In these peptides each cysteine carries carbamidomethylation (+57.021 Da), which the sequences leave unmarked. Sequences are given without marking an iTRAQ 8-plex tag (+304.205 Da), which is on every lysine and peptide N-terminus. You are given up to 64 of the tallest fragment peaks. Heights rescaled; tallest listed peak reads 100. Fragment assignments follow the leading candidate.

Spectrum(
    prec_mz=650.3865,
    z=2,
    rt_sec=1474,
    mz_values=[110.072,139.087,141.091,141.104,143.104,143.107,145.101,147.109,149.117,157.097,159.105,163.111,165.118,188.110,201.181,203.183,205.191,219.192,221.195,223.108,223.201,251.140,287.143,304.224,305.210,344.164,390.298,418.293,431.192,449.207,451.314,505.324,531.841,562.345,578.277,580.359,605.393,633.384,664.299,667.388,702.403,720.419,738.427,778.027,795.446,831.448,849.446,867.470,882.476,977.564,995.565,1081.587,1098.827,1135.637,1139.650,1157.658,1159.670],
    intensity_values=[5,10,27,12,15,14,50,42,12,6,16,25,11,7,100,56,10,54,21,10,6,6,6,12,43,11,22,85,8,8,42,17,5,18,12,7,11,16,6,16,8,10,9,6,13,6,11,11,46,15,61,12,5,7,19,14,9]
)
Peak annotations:
305.210 tag ion
390.298 a1+
418.293 b1+
451.314 y1+
505.324 b2+
562.345 b3+
580.359 y2+
633.384 b4+
667.388 y3+
702.403 b5-H2O+
720.419 b5+
738.427 y4+
795.446 y5+
831.448 b6-H2O+
849.446 b6+
882.476 y6+
Best hit: ISGASEK
Confidence: 99%
Modified residues: only the fixed ones
Formula: C42[13C]14H98N14[15N]2O18
Calculated monoisotopic mass: 1298.7655 Da

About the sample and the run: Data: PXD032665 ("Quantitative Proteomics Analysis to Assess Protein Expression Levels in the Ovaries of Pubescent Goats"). The sample was taken from Capra hircus. The sample: strain: Anhui white goat; material: ovary; itraq mix: prepubertal and pubertal ovaries. The peptides come from proteins digested with trypsin. Acquired on Q Exactive HF.